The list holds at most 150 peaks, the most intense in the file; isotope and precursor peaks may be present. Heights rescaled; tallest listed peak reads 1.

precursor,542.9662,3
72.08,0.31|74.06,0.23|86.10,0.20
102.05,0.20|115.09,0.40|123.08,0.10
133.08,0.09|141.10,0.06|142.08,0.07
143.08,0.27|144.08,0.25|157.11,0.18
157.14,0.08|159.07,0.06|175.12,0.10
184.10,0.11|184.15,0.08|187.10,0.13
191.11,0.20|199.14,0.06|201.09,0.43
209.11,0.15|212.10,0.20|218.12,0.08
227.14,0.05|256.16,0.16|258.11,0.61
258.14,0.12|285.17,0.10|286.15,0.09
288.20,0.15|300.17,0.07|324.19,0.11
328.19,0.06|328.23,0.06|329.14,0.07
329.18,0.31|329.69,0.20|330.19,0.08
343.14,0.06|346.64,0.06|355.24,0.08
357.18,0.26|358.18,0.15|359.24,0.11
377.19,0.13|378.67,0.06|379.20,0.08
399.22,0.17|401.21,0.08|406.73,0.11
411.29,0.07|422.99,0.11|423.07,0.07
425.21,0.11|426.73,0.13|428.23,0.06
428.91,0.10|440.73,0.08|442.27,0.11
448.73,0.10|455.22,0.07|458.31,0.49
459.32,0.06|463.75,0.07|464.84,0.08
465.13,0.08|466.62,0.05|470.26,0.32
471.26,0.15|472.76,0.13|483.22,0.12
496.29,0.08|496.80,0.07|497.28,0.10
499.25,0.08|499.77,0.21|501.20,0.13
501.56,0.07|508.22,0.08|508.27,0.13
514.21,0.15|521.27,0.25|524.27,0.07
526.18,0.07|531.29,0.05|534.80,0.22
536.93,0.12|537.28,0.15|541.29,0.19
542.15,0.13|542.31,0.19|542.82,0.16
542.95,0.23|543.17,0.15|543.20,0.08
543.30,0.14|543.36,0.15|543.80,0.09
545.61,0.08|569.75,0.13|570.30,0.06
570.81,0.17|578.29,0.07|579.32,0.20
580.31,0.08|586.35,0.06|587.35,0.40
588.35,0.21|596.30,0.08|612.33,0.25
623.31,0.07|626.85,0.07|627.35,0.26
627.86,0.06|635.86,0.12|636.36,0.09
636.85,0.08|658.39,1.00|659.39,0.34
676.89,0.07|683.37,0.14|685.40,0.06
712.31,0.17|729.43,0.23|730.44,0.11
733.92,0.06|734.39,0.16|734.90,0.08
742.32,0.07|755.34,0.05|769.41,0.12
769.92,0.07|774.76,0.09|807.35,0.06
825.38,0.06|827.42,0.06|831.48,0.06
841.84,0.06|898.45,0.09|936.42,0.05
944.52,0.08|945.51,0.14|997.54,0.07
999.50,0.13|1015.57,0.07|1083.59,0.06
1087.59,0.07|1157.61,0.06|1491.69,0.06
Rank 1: AADVIAAANTAAEVALR
Assignment confidence: near certain
Mods: none
Monoisotopic mass: 1625.8737 Da
Error: +1.9 ppm
Matched intensity: 51%
From protein: ERBB-3 BINDING PROTEIN 1 (L484_012024, W9R290)
Measured neutral mass: 1625.877 Da
Peak identities:
m/z 72.08: immonium V
m/z 74.06: immonium T
m/z 86.10: immonium L/I
m/z 102.05: immonium E
m/z 115.09: a2
m/z 143.08: b2
m/z 157.11: y1-H2O
m/z 175.12: y1
m/z 201.09: internal AE
m/z 258.11: b3
m/z 285.17: y5-H2O^2
m/z 288.20: y2
m/z 329.18: a4
m/z 329.69: y6^2
m/z 330.19: a4+i
m/z 357.18: b4
m/z 359.24: y3
m/z 406.73: y8-H2O^2
m/z 458.31: y4
m/z 463.75: y9-H2O^2
m/z 470.26: b5
m/z 472.76: y9^2
m/z 499.77: y10-NH3^2
m/z 508.27: y10^2
m/z 534.80: y11-H2O^2
m/z 537.28: precursor-NH3^3
m/z 541.29: b6
m/z 570.30: y12-H2O^2
m/z 570.81: y12-NH3^2
m/z 579.32: y12^2
m/z 587.35: y5
m/z 588.35: y5+i
m/z 612.33: b7
m/z 626.85: y13-H2O^2
m/z 627.35: y13-NH3^2
m/z 635.86: y13^2
m/z 658.39: y6
m/z 659.39: y6+i
m/z 683.37: b8
m/z 685.40: y14^2
m/z 729.43: y7
m/z 734.39: y15-NH3^2
m/z 769.41: y16-H2O^2
m/z 769.92: y16-NH3^2
m/z 898.45: b10
m/z 944.52: y9
m/z 997.54: y10-H2O
m/z 1015.57: y10
m/z 1157.61: y12

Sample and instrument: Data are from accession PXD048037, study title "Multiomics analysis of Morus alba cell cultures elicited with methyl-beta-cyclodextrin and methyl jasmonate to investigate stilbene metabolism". The sample material stems from Morus alba. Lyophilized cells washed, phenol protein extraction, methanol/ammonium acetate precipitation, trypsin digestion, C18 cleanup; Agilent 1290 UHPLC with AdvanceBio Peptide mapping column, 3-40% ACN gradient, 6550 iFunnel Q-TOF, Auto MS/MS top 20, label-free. The sample: material: suspension culture cells; extract: total protein, phenol extraction, tryptic digest; time: 72 h. Enzyme used for proteolysis: trypsin. MS instrument: 6550 iFunnel Q-TOF LC/MS | fragmentation: CID.